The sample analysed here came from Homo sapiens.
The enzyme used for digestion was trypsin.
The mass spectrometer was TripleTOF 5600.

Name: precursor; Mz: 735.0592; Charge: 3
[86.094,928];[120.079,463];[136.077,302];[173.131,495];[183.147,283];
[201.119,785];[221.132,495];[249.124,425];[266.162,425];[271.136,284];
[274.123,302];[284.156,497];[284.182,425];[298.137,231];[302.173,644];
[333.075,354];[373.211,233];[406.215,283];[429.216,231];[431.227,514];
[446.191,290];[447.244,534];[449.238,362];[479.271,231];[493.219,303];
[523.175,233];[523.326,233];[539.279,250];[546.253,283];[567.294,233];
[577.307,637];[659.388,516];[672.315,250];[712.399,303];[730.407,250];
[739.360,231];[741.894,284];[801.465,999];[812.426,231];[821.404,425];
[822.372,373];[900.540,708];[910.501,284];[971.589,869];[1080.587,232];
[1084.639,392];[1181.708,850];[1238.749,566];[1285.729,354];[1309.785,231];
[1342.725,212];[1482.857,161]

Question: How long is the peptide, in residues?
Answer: 21 residues in total.

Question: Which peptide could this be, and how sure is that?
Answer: SITFLC[+57.0215]GDAGPLAVAAVLYHK (firm)

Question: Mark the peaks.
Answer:
m/z 86.094: Imm-L/I
m/z 120.079: Imm-F
m/z 136.077: Imm-Y
m/z 173.131: a2
m/z 249.124: int TF
m/z 266.162: y2-H2O
m/z 274.123: int LC[+57.0215]
m/z 284.156: b3-H2O
m/z 302.173: b3
m/z 431.227: b4-H2O
m/z 447.244: y3
m/z 449.238: b4
m/z 523.326: int PLAVAA
m/z 659.388: y5
m/z 801.465: y7
m/z 812.426: y16-H2O^2+
m/z 900.540: y8
m/z 971.589: y9
m/z 1084.639: y10
m/z 1181.708: y11
m/z 1238.749: y12
m/z 1309.785: y13

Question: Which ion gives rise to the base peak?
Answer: m/z 801.465 = y7; the last 7 residues (AAVLYHK), charge 1+.

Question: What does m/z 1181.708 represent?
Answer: The ion at m/z 1181.708 is y11, corresponding to the last 11 residues (PLAVAAVLYHK), charge 1+.

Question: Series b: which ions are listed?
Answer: b3 and b4.